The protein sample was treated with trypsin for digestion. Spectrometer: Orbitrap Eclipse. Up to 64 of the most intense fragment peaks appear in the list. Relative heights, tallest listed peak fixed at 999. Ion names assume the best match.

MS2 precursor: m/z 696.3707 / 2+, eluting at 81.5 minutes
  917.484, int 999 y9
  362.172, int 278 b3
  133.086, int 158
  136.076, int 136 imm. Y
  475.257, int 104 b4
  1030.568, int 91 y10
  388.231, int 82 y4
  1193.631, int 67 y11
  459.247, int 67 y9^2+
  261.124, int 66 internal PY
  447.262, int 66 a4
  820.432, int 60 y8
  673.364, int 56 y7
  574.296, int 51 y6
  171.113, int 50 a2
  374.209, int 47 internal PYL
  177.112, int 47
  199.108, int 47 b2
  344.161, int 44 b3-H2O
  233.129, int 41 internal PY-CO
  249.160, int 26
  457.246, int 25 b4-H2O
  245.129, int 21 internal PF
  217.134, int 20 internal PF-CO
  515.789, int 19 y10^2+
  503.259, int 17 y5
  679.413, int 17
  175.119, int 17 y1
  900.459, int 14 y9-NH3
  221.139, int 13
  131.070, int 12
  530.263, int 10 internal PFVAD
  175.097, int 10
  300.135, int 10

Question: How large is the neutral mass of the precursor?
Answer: Mass (neutral) 1390.727 Da, computed as (m/z − 1.00728) × 2.

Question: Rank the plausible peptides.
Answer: {"TPYLPFVADAAAR": "99%"}

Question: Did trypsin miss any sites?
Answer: No, none.

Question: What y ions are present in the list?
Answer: y1, y4, y5, y6, y7, y8, y9, y10 and y11.

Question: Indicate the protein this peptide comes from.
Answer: Protein TIC 20 (KIW84_033405, A0A9D5B326, Pisum sativum), residues 194 to 206.